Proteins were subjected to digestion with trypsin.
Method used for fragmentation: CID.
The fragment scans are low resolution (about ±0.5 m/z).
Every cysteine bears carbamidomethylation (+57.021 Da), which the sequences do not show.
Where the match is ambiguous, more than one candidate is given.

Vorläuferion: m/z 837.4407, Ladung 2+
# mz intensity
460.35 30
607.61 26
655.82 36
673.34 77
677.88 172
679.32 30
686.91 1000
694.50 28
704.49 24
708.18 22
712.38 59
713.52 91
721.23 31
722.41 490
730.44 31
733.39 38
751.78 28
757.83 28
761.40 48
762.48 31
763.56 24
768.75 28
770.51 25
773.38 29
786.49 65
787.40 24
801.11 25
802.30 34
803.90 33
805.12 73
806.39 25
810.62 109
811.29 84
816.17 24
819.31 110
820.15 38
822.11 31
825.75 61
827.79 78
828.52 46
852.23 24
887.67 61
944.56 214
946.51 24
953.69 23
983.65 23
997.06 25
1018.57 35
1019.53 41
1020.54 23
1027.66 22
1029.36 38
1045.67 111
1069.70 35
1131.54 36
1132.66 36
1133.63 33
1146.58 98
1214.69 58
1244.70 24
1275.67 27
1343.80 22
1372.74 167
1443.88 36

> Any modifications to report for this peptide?
No modification to report.

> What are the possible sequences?
VMAPETTGTINVEALK 99%

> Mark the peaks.
- 460.35: y4
- 673.34: y6
- 786.49: y7
- 887.67: y8
- 944.56: y9
- 1045.67: y10
- 1146.58: y11
- 1275.67: y12
- 1372.74: y13
- 686.91: y13++
- 1443.88: y14
- 722.41: y14++
- 730.44: b7
- 1214.69: b12
- 1343.80: b13
- 1027.66: y10-H2O
- 677.88: y13-H2O++
- 713.52: y14-H2O++
- 712.38: b7-H2O
- 983.65: b10-H2O

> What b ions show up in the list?
b7, b12 and b13.